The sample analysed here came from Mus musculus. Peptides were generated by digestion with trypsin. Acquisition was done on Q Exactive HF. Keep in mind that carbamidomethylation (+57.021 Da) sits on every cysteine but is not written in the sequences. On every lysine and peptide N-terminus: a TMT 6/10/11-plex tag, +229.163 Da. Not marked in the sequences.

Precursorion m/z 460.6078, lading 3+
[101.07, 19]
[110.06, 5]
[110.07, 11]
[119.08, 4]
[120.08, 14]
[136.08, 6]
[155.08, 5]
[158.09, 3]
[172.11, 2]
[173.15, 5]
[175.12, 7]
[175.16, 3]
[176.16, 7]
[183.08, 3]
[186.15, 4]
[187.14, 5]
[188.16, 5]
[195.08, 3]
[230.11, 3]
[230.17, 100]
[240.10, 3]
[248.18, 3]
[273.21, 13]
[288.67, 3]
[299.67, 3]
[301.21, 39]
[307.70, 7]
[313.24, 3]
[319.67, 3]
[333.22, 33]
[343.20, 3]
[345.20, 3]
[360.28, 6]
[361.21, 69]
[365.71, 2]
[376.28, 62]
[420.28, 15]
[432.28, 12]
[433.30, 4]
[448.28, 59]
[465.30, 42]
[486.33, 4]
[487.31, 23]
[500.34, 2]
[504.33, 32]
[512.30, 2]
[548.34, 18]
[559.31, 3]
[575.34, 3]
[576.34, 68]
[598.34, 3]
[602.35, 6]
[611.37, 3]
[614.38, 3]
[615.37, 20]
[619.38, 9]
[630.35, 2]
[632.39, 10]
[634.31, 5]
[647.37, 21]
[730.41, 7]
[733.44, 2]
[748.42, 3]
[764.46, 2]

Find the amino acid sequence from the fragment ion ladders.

Converting the precursor at m/z 460.6078 (3+) to neutral mass gives 1378.802 Da.

Beginning at water plus a proton (19.018), read the y ions from the C-terminus:
y1 376.28: +357.26 = K(+229.16)
y2 504.33: +128.05 = Q
y3 632.39: +128.06 = Q
y4 733.44: +101.05 = T
The last y ion falls 646.37 short of MH+, which corresponds to a gap that this step does not resolve

Here is the b series, read from the N-terminus and starting from a proton (1.007):
b1 301.21: +300.20 = A with the terminal +229.16
b2 448.28: +147.07 = F
b3 576.34: +128.06 = Q
b4 647.37: +71.03 = A
b5 748.42: +101.05 = T
What remains between the final b ion and the whole peptide (MH+, less water)? 613.38 = a gap that this step does not resolve

The peptide comes out as AFQATQQK, calculated mass 1378.797 Da.

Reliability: very strong, 99%
Annotation: {"101.07": "imm. Q", "120.08": "imm. F", "230.11": "internal TQ", "230.17": "whole tag", "273.21": "a1", "301.21": "b1", "376.28": "y1", "420.28": "a2", "448.28": "b2", "486.33": "y2-H2O", "487.31": "y2-NH3", "504.33": "y2", "548.34": "a3", "559.31": "b3-NH3", "576.34": "b3", "614.38": "y3-H2O", "615.37": "y3-NH3", "619.38": "a4", "630.35": "b4-NH3", "632.39": "y3", "647.37": "b4", "730.41": "b5-H2O", "733.44": "y4", "748.42": "b5"}